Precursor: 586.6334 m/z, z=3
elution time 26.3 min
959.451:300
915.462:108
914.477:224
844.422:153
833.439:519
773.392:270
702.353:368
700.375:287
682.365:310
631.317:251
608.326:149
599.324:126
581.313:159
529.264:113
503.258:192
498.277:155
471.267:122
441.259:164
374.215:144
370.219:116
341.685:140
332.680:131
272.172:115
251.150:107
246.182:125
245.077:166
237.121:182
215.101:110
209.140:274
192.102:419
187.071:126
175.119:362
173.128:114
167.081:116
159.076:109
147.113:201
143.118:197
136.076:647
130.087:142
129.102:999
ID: RAAAAGTTVDAAAQEQAR, 99%
Chemical formula: C70H120N26O27; Error: -1.8 ppm; Intensity explained: 45%; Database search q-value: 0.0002; Measured neutral mass: 1756.878 Da
Peak annotations: internal-GT (159.08) | y1 (175.12) | internal-DA (187.07) | internal-VD (215.10) | b8-H2O²⁺ (341.69) | b4 (370.22) | y3 (374.22) | b5 (441.26) | b6 (498.28) | y4 (503.26) | b7-H2O (581.31) | b7 (599.32) | y5 (631.32) | b8-H2O (682.37) | b8 (700.38) | y6 (702.35) | y7 (773.39) | y8 (844.42) | b10 (914.48) | y9 (959.45)

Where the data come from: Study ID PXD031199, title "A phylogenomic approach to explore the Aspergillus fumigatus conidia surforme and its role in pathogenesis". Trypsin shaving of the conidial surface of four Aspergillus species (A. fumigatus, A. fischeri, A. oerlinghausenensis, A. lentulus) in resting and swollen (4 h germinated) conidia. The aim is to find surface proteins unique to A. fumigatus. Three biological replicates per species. Experimental condition: material: conidial surface peptides (trypsin shaving); medium: potato dextrose agar. Cleavage enzyme: trypsin. The data come from Q Exactive HF.